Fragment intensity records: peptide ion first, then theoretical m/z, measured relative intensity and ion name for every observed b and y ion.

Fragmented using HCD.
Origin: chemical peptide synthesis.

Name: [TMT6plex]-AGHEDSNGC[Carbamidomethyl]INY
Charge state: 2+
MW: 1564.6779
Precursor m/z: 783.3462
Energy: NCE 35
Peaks
  182.081 = 50 y1
  296.124 = 120 y2
  301.207 = 40 b1
  358.229 = 80 b2
  409.208 = 10 y3
  413.698 = 210 b6++
  470.720 = 300 b7++
  495.288 = 240 b3
  499.230 = 1000 b8++
  579.246 = 300 b9++
  624.330 = 160 b4
  635.788 = 10 b10++
  692.809 = 10 b11++
  739.357 = 190 b5
  826.389 = 50 b6
  940.432 = 80 b7
  997.454 = 100 b8
  1157.484 = 70 b9
END

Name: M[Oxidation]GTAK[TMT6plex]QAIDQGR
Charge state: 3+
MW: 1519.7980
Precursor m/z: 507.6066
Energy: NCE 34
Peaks
  175.119 = 550 y1
  205.064 = 600 b2
  232.140 = 80 y2
  306.112 = 140 b3
  360.199 = 830 y3
  367.707 = 210 b5++
  467.255 = 120 b7++
  475.226 = 810 y4
  572.835 = 930 y8++
  588.310 = 1000 y5
  608.354 = 960 y9++
  658.878 = 450 y10++
  659.347 = 960 y6
  687.389 = 570 y11++
  787.406 = 500 y7
END

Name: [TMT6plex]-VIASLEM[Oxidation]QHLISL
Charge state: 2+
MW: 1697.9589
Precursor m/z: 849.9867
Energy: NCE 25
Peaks
  110.071 = 20 H immonium
  329.239 = 40 b1
  442.323 = 20 b2
  513.360 = 20 b3
  582.361 = 40 y5
  600.392 = 10 b4
  627.839 = 430 b9++
  684.381 = 850 b10++
  740.923 = 1000 b11++
  784.439 = 240 b12++
  842.518 = 50 b6
  857.455 = 20 y7
  986.498 = 10 y8
  989.554 = 20 b7
  1099.582 = 10 y9
  1117.612 = 40 b8
  1370.735 = 10 y12
END

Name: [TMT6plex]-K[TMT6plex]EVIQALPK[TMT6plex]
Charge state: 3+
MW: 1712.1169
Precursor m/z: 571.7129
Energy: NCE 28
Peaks
  237.168 = 107 y2++
  358.739 = 143 b2++
  376.276 = 71 y1
  408.273 = 250 b3++
  464.815 = 322 b4++
  473.328 = 1000 y2
  528.845 = 536 b5++
  563.855 = 107 y8++
  564.363 = 1000 b6++
  586.413 = 143 y3
  620.905 = 929 b7++
  657.450 = 143 y4
  785.508 = 107 y5
  898.592 = 36 y6
END

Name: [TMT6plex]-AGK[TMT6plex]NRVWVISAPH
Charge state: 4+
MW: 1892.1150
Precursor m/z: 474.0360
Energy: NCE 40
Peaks
  156.077 = 1000 y1
  253.130 = 370 y2
  301.207 = 50 b1
  324.167 = 20 y3
  329.215 = 120 b5+++
  358.247 = 70 b3++
  362.238 = 50 b6+++
  411.199 = 40 y4
  415.268 = 180 b4++
  424.264 = 320 b7+++
  457.287 = 430 b8+++
  493.319 = 60 b5++
  494.982 = 300 b9+++
  523.992 = 480 b10+++
  542.853 = 50 b6++
  547.672 = 100 b11+++
  635.893 = 210 b7++
  685.427 = 250 b8++
  741.969 = 90 b9++
  768.454 = 10 y11++
  785.485 = 100 b10++
END

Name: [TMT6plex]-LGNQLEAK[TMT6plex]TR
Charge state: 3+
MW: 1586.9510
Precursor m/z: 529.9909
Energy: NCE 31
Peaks
  175.119 = 670 y1
  276.167 = 80 y2
  343.254 = 200 b1
  352.734 = 880 y4++
  417.256 = 100 y5++
  473.798 = 140 y6++
  514.319 = 380 b3
  537.827 = 90 y7++
  594.849 = 140 y8++
  623.359 = 880 y9++
  642.377 = 1000 b4
  656.903 = 620 b8++
  704.462 = 180 y4
  707.427 = 830 b9++
  755.461 = 190 b5
  833.504 = 250 y5
  884.504 = 690 b6
  946.588 = 100 y6
END

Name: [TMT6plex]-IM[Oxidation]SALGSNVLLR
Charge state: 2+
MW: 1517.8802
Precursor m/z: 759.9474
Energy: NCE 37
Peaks
  175.119 = 540 y1
  288.203 = 60 y2
  343.254 = 1000 b1
  401.287 = 40 y3
  490.290 = 40 b2
  500.355 = 40 y4
  577.322 = 20 b3
  614.398 = 40 y5
  648.359 = 80 b4
  701.430 = 40 y6
  758.452 = 180 y7
  761.443 = 60 b5
  818.464 = 40 b6
  871.536 = 100 y8
  905.496 = 40 b7
  942.573 = 180 y9
  1019.539 = 140 b8
  1029.605 = 240 y10
  1118.608 = 60 b9
  1176.641 = 40 y11
  1231.692 = 40 b10
END

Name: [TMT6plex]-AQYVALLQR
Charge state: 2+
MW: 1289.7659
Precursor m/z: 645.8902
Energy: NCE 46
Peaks
  175.119 = 790 y1
  301.207 = 510 b1
  303.178 = 130 y2
  416.262 = 90 y3
  429.266 = 930 b2
  529.346 = 70 y4
  592.329 = 1000 b3
  600.383 = 90 y5
  691.398 = 660 b4
  699.451 = 60 y6
  762.435 = 550 b5
  862.515 = 50 y7
  875.519 = 60 b6
  990.573 = 30 y8
END

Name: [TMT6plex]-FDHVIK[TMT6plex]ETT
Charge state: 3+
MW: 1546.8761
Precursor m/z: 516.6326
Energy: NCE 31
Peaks
  120.066 = 20 y1
  221.113 = 20 y2
  315.166 = 690 b3++
  364.700 = 280 b4++
  377.239 = 20 b1
  421.242 = 40 b5++
  460.287 = 10 y6++
  492.266 = 460 b2
  528.816 = 10 y7++
  599.871 = 110 b6++
  629.324 = 1000 b3
  664.392 = 70 b7++
  707.414 = 460 y4
  728.393 = 120 b4
  820.498 = 560 y5
  841.477 = 20 b5
  919.566 = 80 y6
END

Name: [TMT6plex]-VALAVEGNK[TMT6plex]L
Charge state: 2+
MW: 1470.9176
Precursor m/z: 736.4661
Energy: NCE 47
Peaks
  329.239 = 870 b1
  400.276 = 1000 b2
  489.360 = 120 y2
  513.360 = 590 b3
  584.397 = 490 b4
  603.403 = 50 y3
  660.424 = 150 y4
  683.465 = 100 b5
  789.467 = 80 y5
  812.508 = 50 b6
  869.529 = 20 b7
  888.535 = 40 y6
  959.572 = 30 y7
  983.572 = 20 b8
  1143.693 = 10 y9
END

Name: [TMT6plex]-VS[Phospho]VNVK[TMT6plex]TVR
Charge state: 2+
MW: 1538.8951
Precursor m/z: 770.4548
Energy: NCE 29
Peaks
  175.119 = 860 y1
  274.187 = 220 y2
  329.239 = 1000 b1
  375.235 = 290 y3
  473.306 = 70 y6++
  496.237 = 310 b2
  522.840 = 290 y7++
  595.305 = 70 b3
  606.339 = 170 y8++
  683.399 = 130 b8++
  709.348 = 130 b4
  732.493 = 300 y4
  808.417 = 140 b5
  831.561 = 150 y5
  945.604 = 400 y6
  1044.673 = 650 y7
  1165.675 = 80 b6
  1211.671 = 90 y8
  1365.791 = 90 b8
END

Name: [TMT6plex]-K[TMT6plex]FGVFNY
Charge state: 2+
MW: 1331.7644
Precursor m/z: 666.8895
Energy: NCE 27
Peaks
  296.124 = 80 y2
  443.193 = 50 y3
  445.797 = 390 b4++
  519.331 = 550 b5++
  576.352 = 1000 b6++
  587.428 = 130 b1
  734.497 = 40 b2
  746.351 = 50 y6
  791.518 = 40 b3
  890.586 = 190 b4
  1037.655 = 130 b5
END

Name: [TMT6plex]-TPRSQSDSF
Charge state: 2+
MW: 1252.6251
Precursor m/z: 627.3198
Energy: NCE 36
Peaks
  166.086 = 110 y1
  253.118 = 100 y2
  331.218 = 200 b1
  336.206 = 30 b4++
  400.235 = 30 b5++
  443.751 = 30 b6++
  501.264 = 1000 b7++
  544.780 = 110 b8++
  671.404 = 20 b4
  886.494 = 10 b6
  923.422 = 210 y8
  1001.521 = 40 b7
END

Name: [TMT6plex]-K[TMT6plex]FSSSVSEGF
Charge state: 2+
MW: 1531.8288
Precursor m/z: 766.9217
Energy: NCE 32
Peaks
  166.086 = 160 y1
  223.108 = 180 y2
  352.150 = 20 y3
  439.182 = 40 y4
  498.300 = 850 b5++
  547.834 = 750 b6++
  587.428 = 120 b1
  591.350 = 930 b7++
  655.871 = 1000 b8++
  684.382 = 600 b9++
  821.529 = 30 b3
  908.561 = 50 b4
  995.593 = 150 b5
  1094.661 = 120 b6
  1181.693 = 70 b7
  1310.736 = 30 b8
  1367.757 = 10 b9
END